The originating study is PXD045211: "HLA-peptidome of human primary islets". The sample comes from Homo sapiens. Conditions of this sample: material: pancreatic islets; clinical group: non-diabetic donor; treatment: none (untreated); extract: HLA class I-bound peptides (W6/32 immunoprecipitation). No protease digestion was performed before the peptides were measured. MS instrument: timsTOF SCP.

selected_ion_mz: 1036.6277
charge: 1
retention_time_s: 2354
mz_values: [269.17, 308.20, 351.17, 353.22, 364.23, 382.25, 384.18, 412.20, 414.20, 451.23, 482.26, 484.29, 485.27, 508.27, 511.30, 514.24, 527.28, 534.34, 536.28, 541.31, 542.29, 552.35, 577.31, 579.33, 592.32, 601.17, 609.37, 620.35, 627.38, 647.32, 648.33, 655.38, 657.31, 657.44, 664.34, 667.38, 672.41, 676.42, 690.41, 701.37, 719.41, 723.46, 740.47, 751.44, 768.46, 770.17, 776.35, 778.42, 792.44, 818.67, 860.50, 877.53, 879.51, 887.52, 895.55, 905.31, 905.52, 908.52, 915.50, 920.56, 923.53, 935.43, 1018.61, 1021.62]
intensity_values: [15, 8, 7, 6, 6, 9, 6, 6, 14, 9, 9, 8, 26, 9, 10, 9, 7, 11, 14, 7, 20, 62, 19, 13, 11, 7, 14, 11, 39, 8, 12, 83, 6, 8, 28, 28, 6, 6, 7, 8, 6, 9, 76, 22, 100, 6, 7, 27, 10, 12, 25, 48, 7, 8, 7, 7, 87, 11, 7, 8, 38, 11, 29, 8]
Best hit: KLQDGLLHI
Certainty: very high
Modifications: none
Elemental formula: C47H81N13O13
Calculated mass: 1035.6077 Da
Precursor error: +12.3 ppm
Bonds covered: 7 of 8
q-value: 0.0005
Protein: Metalloproteinase inhibitor 1 (TIMP1, P01033)
Residues: 111-119
Organism: Homo sapiens
Assignments: 768.46 = b7 | 905.52 = b8 | 655.38 = b6 | 740.47 = a7 | 552.35 = y5 | 877.53 = a8 | 627.38 = a6 | 1018.61 = p-H2O | 667.38 = y6 | 778.42 = y7-NH3 | 485.27 = b4 | 751.44 = b7-NH3 | 542.29 = b5 | 269.17 = y2 | 414.20 = internal-LQDG | 908.52 = y8 | 382.25 = y3 | 887.52 = b8-H2O | 364.23 = y3-H2O